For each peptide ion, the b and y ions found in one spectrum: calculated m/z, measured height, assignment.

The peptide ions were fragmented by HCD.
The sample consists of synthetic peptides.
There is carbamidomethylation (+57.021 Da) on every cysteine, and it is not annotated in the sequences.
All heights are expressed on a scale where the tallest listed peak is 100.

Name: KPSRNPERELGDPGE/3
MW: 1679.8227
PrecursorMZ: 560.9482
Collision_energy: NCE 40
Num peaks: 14
148.0604 19 y1
205.0819 5 y2
302.1347 21 y3
483.2674 3 b8 2+
547.7887 3 b9 2+
583.3311 2 b5
604.3307 1 b10 2+
632.8415 5 b11 2+
690.3549 100 b12 2+
728.3448 1 y13 2+
738.8813 2 b13 2+
767.3920 9 b14 2+
776.8712 11 y14 2+
809.4265 1 b7

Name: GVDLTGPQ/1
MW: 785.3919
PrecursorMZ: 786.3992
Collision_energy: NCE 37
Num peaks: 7
147.0764 19 y1
157.0972 12 b2
244.1292 100 y2
272.1241 31 b3
301.1506 29 y3
402.1983 5 y4
486.2558 2 b5

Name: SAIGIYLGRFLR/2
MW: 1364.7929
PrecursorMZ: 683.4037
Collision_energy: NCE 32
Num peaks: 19
159.0764 21 b2
175.1190 100 y1
272.1605 19 b3
288.2030 6 y2
329.1819 72 b4
435.2714 14 y3
442.2660 17 b5
462.7743 9 y7 2+
547.8271 23 y9 2+
604.3691 47 y10 2+
605.3293 7 b6
639.8877 10 y11 2+
648.3940 10 y5
761.4781 11 y6
924.5414 22 y7
931.5359 10 b9
1078.6044 44 b10
1094.6470 24 y9
1191.6885 30 b11

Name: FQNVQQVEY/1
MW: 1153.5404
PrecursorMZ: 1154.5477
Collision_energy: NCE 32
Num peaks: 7
276.1343 100 b2
390.1772 80 b3
489.2456 65 b4
617.3042 17 b5
745.3628 19 b6
844.4312 19 b7
973.4738 17 b8

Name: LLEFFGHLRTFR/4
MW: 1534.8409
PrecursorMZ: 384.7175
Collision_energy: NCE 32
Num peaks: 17
175.1190 18 y1
227.1754 7 b2
277.1646 4 y6 3+
290.1717 3 y4 2+
296.1717 4 y7 3+
322.1874 2 y2
345.1945 7 y8 3+
346.7137 13 y5 2+
356.2180 2 b3
394.2173 1 y9 3+
415.2432 19 y6 2+
423.2350 8 y3
443.7539 94 y7 2+
517.2881 100 y8 2+
590.8223 93 y9 2+
655.3436 45 y10 2+
692.4202 1 y5

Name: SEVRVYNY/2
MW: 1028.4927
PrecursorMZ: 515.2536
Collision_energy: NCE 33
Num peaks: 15
182.0812 74 y1
217.0819 58 b2
236.6293 2 b4 2+
286.1635 2 b5 2+
296.1241 19 y2
316.1503 4 b3
424.7167 1 b7 2+
459.1874 2 y3
472.2514 48 b4
571.3198 47 b5
714.3569 23 y5
734.3832 72 b6
813.4254 67 y6
848.4261 100 b7
942.4680 4 y7

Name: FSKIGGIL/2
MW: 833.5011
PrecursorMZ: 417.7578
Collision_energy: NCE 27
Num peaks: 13
132.1019 100 y1
235.1077 11 b2
245.1860 5 y2
295.6685 2 b6 2+
352.2105 2 b7 2+
363.2027 4 b3
472.3130 4 y5
476.2867 7 b4
533.3082 4 b5
590.3297 44 b6
600.4079 35 y6
687.4399 66 y7
703.4138 54 b7

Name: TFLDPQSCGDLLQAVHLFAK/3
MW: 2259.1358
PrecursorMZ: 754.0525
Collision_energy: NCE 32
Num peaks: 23
147.1128 17 y1
183.1128 8 y3 2+
218.1499 10 y2
249.1234 100 b2
362.2074 9 b3
365.2183 19 y3
477.2344 13 b4
478.3024 10 y4
615.3613 33 y5
656.3746 7 y12 2+
714.4297 8 y6
736.3900 10 y13 2+
779.9059 12 y14 2+
785.4669 20 y7
843.9352 7 y15 2+
892.4616 98 y16 2+
913.5254 22 y8
949.9751 10 y17 2+
1026.6095 14 y9
1139.6935 8 y10
1311.7419 12 y12
1471.7726 11 y13
1558.8046 18 y14

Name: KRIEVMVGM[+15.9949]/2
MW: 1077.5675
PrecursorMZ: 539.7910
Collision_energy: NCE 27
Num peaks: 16
166.0532 60 y1
223.0747 99 y2
285.2033 3 b2
322.1431 24 y3
379.2231 6 b6 2+
398.2874 1 b3
428.7573 12 b7 2+
453.1836 10 y4
457.2680 5 b8 2+
527.3300 9 b4
552.2520 2 y5
626.3984 19 b5
757.4389 57 b6
856.5073 100 b7
913.5288 49 b8
950.4798 2 y8